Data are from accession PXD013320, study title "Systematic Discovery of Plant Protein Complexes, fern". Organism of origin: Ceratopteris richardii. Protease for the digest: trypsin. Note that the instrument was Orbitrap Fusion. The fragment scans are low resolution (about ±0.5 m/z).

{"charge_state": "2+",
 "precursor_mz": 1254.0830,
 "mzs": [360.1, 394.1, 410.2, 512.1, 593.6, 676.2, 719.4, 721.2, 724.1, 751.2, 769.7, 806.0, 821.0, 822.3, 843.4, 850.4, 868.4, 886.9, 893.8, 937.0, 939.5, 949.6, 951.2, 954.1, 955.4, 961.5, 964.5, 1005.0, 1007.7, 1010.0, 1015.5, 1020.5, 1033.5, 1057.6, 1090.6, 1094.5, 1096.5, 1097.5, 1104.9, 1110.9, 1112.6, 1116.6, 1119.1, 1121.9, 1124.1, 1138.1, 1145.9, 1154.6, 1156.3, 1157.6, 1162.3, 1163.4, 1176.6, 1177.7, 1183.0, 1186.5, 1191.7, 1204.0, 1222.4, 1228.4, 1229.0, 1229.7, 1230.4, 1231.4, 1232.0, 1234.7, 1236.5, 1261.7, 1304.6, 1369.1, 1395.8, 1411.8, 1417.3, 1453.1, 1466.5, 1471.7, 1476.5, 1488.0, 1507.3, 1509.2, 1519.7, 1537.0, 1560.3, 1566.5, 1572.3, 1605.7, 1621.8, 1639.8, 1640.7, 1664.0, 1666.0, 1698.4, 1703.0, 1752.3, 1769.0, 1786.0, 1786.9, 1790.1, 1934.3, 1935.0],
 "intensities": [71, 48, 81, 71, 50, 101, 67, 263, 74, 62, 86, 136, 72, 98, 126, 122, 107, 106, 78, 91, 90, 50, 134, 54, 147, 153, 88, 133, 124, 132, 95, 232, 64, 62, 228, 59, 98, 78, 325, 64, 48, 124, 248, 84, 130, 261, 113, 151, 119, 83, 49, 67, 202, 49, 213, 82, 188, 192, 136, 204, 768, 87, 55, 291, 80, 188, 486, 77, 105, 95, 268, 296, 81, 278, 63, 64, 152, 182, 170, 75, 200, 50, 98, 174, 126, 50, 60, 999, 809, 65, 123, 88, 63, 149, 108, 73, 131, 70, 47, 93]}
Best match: VTEEDFFPFM[+15.9949]GTGEANFLGGVAR - strong, 90%
Mods: oxidation on M10
Chemical formula: C113H163N27O36S
Calculated monoisotopic mass: 2506.1475 Da
Mass error: +1.6 ppm
Matched intensity: 24%
Backbone bonds with an ion: 7 of 22
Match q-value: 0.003
From protein: Uncharacterized protein (KP509_06G023000, A0A8T2UM29)
Residues: 122-144
Organism: Ceratopteris richardii
Observed mass: 2506.151 Da
Matched peaks:
y7	719.4
y10 +EAN	1033.5
y11 +G	1090.6
y12 +T	1191.7
y14 +M[+15.9949]G	1395.8
y16 +PF	1639.8
y17 +F	1786.9
b6	721.2
b7 +F	868.4
b9 +PF	1112.6
y10-H2O	1015.5
y16-H2O	1621.8
b7-H2O	850.4
b9-H2O	1094.5
y16 13C	1640.7